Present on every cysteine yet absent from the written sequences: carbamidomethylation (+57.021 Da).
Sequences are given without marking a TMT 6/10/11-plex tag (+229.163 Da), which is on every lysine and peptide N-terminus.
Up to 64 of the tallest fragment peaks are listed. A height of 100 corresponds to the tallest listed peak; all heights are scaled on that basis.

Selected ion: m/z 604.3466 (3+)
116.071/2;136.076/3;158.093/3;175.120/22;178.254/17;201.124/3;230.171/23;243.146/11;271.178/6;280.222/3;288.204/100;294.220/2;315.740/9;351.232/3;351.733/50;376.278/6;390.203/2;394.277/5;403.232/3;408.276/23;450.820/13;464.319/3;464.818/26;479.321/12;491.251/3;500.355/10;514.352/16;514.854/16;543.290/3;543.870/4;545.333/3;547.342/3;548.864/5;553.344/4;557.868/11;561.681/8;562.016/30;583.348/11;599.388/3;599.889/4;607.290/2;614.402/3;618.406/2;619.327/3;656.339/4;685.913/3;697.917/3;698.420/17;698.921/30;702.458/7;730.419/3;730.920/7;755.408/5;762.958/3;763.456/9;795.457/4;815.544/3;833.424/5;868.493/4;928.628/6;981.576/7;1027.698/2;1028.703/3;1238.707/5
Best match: KDILVSM[Oxidation]M[Oxidation]DIR
Confidence: confident, 99%
Calculated monoisotopic mass: 1810.0098 Da
Precursor mass error: +4.5 ppm
Share of listed intensity explained: 52%
Bond coverage: 9 of 10
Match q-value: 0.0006
Source protein: Metal dependent phosphohydrolase (Dhaf_3058, B8G020)
Residues: 111-121
Species: Desulfitobacterium hafniense
Measured neutral mass: 1810.018 Da
Marked peaks:
158.093 → y1-NH3+
175.120 → y1+
230.171 → cleaved tag
271.178 → y2-NH3+
288.204 → y2+
294.220 → b1++
351.733 → b2++
403.232 → y3+
408.276 → b3++
464.818 → b4++
514.352 → b5++
514.854 → b5++ M+1
548.864 → b6-H2O++
557.868 → b6++
702.458 → b2+
815.544 → b3+
928.628 → b4+
1027.698 → b5+
1028.703 → b5+ M+1

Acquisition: The sample material stems from Desulfitobacterium hafniense DCB-2. Experimental condition: strain: DCB-2; material: cells; extract: OFF-Gel peptide fraction; fraction: 06. Digestion was done with trypsin. Fragmentation: HCD; instrument: Orbitrap Fusion Lumos.